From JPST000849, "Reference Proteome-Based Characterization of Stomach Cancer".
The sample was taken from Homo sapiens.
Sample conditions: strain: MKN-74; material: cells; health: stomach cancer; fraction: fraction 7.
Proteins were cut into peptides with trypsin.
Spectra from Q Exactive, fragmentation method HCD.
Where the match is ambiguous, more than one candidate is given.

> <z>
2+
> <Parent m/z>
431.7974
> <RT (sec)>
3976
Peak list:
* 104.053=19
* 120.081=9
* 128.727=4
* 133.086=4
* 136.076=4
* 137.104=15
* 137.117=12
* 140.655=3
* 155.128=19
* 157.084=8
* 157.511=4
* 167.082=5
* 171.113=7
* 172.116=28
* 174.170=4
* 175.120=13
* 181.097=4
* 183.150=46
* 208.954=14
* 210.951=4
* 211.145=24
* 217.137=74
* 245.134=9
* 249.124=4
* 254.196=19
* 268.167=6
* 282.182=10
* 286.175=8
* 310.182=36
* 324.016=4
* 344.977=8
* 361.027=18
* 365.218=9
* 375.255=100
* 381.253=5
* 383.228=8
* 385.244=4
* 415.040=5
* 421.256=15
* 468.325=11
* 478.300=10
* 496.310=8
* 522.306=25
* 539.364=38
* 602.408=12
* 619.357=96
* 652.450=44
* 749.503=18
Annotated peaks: y1 +K(+8.01) (155.13); y2 +V (254.20); y4 +TI (468.33); y5 +A (539.36); y6 +L (652.45); y7 +P (749.50); y7++ (375.26); b2 +LP (211.15); b5 +LAT (496.31); y1-H2O (137.12); b5-H2O (478.30); a2 (183.15); internal LAT-H2O (268.17); internal PLA (282.18); internal LAT (286.18); internal PLAT (383.23); internal ATIV (385.24)
Rank 1: LPLATIVK(+8.01)
Probability: 0.99
PTMs: a heavy SILAC label on K8
Chemical formula: C35[13C]6H75N7[15N]2O10
Monoisotopic mass: 861.5779 Da
Error: +2.7 ppm
Bond coverage: 7 of 7
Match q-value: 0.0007
Source protein: Metastasis-associated protein MTA2 (MTA2, O94776)
Position in protein: 515-522
Species: Homo sapiens